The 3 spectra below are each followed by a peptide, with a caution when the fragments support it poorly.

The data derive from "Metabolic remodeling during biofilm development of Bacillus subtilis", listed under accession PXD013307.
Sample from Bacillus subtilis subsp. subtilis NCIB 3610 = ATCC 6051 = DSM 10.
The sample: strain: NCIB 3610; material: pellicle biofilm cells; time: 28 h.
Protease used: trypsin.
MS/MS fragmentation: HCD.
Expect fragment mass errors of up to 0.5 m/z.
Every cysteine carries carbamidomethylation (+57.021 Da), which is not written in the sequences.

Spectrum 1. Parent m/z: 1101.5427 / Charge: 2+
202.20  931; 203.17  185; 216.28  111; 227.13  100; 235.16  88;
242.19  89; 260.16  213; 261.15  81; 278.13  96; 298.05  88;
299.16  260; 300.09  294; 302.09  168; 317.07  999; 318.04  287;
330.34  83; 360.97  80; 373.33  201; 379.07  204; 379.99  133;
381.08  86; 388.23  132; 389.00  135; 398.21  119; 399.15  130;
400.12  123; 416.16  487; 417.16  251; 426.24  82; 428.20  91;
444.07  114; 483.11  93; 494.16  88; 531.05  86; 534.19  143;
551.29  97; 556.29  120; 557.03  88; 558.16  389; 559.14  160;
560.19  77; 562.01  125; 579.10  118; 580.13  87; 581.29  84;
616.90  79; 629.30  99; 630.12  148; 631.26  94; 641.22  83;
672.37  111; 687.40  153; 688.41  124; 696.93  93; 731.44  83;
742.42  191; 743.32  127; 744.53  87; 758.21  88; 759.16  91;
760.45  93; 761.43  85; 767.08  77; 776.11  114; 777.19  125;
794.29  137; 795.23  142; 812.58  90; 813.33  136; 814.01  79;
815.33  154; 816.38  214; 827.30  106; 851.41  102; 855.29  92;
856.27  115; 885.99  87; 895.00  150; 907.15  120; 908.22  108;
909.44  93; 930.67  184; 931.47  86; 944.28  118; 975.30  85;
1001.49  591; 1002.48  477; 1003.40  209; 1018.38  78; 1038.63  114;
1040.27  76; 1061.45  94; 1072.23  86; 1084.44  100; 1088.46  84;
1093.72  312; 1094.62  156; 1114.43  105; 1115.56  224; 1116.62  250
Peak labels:
260.16: y2
373.33: y3
687.40: y6
815.33: y7
930.67: y8
1001.49: y9
1114.43: y10
812.58: y14 2+
202.20: b2
317.07: b3
416.16: b4
579.10: b5
794.29: b7
1088.46: b9
242.19: y2-H2O
299.16: b3-H2O
300.09: b3-NH3
398.21: b4-H2O
399.15: b4-NH3
777.19: b7-NH3
814.01: b14-H2O 2+
388.23: a4
551.29: a5
558.16: y5 or y10 2+
1002.48: y9 isotope
Call: NSDVYNTMYIADKEGQIIK, 0.99
Modifications: none
Monoisotopic mass: 2201.0674 Da
Mass error: +1.5 ppm
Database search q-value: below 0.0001

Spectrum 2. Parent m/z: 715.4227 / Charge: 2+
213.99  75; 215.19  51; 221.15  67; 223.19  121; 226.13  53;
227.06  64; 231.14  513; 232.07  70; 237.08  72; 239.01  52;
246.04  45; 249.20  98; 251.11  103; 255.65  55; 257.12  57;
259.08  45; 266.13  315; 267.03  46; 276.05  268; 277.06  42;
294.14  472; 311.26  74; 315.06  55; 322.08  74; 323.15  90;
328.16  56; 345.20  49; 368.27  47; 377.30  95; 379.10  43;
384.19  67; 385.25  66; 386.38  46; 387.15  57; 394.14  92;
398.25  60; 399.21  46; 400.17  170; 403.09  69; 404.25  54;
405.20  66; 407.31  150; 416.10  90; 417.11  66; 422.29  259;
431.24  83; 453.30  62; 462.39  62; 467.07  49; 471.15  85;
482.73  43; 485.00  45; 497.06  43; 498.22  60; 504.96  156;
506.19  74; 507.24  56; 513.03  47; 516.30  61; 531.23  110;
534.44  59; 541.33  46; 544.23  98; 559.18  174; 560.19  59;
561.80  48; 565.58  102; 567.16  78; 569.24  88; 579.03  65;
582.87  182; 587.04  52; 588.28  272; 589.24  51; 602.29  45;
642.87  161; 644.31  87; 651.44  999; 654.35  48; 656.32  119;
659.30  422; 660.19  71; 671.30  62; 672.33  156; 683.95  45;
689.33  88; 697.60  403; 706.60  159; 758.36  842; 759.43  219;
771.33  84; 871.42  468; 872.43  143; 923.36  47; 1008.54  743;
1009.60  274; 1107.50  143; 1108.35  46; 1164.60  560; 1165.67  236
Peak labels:
345.20: y3
531.23: y5
588.28: y6
659.30: y7
758.36: y8
871.42: y9
1008.54: y10
504.96: y10 2+
1107.50: y11
1164.60: y12
582.87: y12 2+
651.44: y13 2+
266.13: b2
323.15: b3
422.29: b4
559.18: b5
672.33: b6
771.33: b7
257.12: y2-NH3
328.16: y3-NH3
249.20: b2-NH3
405.20: b4-NH3
654.35: b6-H2O
394.14: a4
644.31: a6
706.60: precursor-H2O 2+
560.19: b5 isotope
589.24: y6 isotope
660.19: y7 isotope
759.43: y8 isotope
872.43: y9 isotope
1009.60: y10 isotope
1108.35: y11 isotope
1165.67: y12 isotope
Call: KHGVHIVAGSVAVR, 0.99
Modifications: none
Monoisotopic mass: 1428.8314 Da
Mass error: -0.4 ppm
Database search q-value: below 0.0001

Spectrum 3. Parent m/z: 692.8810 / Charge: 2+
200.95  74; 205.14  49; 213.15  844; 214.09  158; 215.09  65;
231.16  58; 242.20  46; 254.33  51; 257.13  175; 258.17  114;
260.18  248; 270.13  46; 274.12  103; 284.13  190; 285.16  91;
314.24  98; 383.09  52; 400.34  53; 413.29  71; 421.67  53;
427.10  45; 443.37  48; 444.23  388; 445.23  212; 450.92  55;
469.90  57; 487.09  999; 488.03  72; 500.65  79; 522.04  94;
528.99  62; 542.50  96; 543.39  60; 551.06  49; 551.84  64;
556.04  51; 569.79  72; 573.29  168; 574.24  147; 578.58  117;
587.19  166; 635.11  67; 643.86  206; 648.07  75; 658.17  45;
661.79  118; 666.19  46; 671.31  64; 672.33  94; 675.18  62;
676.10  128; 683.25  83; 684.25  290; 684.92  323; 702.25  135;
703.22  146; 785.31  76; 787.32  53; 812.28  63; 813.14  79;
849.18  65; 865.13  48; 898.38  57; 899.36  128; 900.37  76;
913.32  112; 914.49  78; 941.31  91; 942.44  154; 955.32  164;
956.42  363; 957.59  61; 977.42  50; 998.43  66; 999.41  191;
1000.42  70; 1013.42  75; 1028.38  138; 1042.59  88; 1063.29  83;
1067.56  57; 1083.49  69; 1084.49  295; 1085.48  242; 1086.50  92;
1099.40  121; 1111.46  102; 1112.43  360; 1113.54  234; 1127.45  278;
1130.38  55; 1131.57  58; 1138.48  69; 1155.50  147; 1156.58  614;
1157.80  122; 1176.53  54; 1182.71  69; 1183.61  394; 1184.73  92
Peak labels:
274.12: y2
444.23: y4
573.29: y5
702.25: y6
487.09: y9 2+
213.15: b2
284.13: b3
413.29: b4
683.25: b7
812.28: b8
941.31: b9
998.43: b10
1111.46: b11
257.13: y2-NH3
898.38: y8-NH3
1084.49: y10-NH3
1155.50: y11-NH3
1085.48: y10-NH3 isotope
Call: VLAEGGREEGIVR, 0.50; VLAEGGREEGLVR, 0.50
The I/L forms fit the peaks equally well.